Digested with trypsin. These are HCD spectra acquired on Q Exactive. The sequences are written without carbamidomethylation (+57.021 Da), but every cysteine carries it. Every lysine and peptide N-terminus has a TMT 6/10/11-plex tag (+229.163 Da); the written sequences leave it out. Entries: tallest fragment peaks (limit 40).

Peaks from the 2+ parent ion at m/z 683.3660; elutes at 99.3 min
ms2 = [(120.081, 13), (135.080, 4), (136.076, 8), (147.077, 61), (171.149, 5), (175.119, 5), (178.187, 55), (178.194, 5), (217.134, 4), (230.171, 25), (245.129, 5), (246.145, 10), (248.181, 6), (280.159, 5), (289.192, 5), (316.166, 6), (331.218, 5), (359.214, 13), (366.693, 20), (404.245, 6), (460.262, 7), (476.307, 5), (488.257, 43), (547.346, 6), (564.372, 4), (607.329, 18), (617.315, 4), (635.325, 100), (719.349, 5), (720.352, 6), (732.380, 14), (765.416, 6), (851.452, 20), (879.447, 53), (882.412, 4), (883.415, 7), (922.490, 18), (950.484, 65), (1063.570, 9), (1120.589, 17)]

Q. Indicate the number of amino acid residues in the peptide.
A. The peptide is 10 residues long.

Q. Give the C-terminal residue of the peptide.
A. Glutamine, symbol Q.

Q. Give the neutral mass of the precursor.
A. 1364.717 Da, calculated as (m/z − 1.00728) × 2.

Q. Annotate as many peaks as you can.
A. Imm-F at 120.081, y1 at 147.077, int FP-28 at 217.134, whole tag at 230.171, int FP at 245.129, y2 at 246.145, int PFA at 316.166, a1 at 331.218, b1 at 359.214, a2 at 460.262, b2 at 488.257, a3 at 607.329, b3-18 at 617.315, b3 at 635.325, b4 at 732.380, a5 at 851.452, b5 at 879.447, a6 at 922.490, b6 at 950.484, b7 at 1063.570, b8 at 1120.589

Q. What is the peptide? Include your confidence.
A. EEFPFALGVQ - 99%

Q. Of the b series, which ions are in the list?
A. b1, b2, b3, b4, b5, b6, b7 and b8.

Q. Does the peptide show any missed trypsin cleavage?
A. None were missed.

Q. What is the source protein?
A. Alpha-2-macroglobulin (A2M, P01023), residues 1337 to 1346.